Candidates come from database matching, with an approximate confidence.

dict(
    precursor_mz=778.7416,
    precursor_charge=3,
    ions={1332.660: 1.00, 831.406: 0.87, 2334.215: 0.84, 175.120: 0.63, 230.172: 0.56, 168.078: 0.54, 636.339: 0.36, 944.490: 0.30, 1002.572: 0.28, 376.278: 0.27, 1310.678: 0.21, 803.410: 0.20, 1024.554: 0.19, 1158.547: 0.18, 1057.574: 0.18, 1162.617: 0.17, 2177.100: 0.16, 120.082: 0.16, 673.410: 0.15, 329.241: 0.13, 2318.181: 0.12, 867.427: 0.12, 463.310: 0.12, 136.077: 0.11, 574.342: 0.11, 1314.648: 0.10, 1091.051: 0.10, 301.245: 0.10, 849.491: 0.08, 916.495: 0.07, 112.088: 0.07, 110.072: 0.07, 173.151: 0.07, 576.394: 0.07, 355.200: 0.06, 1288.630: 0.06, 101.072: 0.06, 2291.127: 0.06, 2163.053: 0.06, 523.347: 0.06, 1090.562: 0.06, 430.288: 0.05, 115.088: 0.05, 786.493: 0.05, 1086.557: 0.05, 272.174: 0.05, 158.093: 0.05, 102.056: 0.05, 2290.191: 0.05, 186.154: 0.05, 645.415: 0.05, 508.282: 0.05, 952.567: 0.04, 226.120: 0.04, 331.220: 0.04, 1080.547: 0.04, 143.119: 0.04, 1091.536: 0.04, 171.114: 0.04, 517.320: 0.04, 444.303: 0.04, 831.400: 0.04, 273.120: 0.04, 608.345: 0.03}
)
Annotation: 831.41 -> y14(2+) | 2334.22 -> prec | 175.12 -> y1 | 230.17 -> cleaved tag | 1310.68 -> y11 | 1024.55 -> b8 | 120.08 -> F immonium | 673.41 -> b5 | 329.24 -> b1 | 136.08 -> Y immonium | 574.34 -> b4 | 301.25 -> a1 | 112.09 -> R-NH3 immonium | 101.07 -> Q immonium | 430.29 -> b2 | 786.49 -> b6 | 158.09 -> y1-NH3 | 645.42 -> a5 | 517.32 -> b3 | 273.12 -> y2-NH3
Proposed sequence: [+229.1629]-VTSGVLTDPQGLTLYTFDR, carrying a sodium ion in place of a proton (+21.982 Da) at an undetermined site, uncertain
Measured neutral mass: 2333.203 Da

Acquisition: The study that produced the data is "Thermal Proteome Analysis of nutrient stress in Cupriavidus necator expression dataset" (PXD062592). Taxonomy: Cupriavidus necator H16. Sample conditions: strain: H16; material: cells. The digest was prepared with trypsin. Mass spectrometer: Q Exactive. Multiply charged fragments may be listed at their singly charged m/z, since the data were charge-deconvoluted.